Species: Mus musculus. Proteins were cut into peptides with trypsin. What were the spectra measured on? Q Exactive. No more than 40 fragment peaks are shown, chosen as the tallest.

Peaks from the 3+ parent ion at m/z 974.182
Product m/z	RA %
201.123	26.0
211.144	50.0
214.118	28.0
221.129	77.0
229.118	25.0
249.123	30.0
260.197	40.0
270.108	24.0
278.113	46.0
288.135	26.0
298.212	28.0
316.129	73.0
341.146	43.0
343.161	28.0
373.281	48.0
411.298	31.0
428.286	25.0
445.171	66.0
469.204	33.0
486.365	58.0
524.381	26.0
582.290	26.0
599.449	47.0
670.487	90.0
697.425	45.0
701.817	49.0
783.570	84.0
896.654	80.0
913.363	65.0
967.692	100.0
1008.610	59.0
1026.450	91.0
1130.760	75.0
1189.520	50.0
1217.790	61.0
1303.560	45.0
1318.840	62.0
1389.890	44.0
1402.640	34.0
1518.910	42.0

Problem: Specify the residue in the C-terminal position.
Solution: Lysine (K)

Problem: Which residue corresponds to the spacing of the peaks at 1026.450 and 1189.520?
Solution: It works out to 163.070, which fits tyrosine (Y) (residue mass 163.063).

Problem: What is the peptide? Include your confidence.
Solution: WEEPDQQLYNVEATSYALLALLLLK - 0.99

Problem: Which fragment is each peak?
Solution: 967.69 y9+, 1026.45 b8+, 670.49 y6+, 783.57 y7+, 896.65 y8+, 1130.76 y10+, 316.13 b2+, 445.17 b3+, 913.36 b7+, 1318.84 y12+, 1217.79 y11+, 486.37 y4+, 1189.52 b9+, 373.28 y3+, 599.45 y5+, 278.11 internal YN, 1303.56 b10+, 341.15 internal PDQ, 1518.91 y14+, 260.20 y2+, 1402.64 b11+, 469.20 internal PDQQ, 411.30 internal LLAL, 214.12 internal NV, 298.21 internal ALL, 343.16 internal NVE, 201.12 internal VE-CO, 288.14 a2+, 582.29 internal PDQQL, 229.12 internal VE

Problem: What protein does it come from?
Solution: Complement C3 (C3, P01027), residues 1220 to 1244.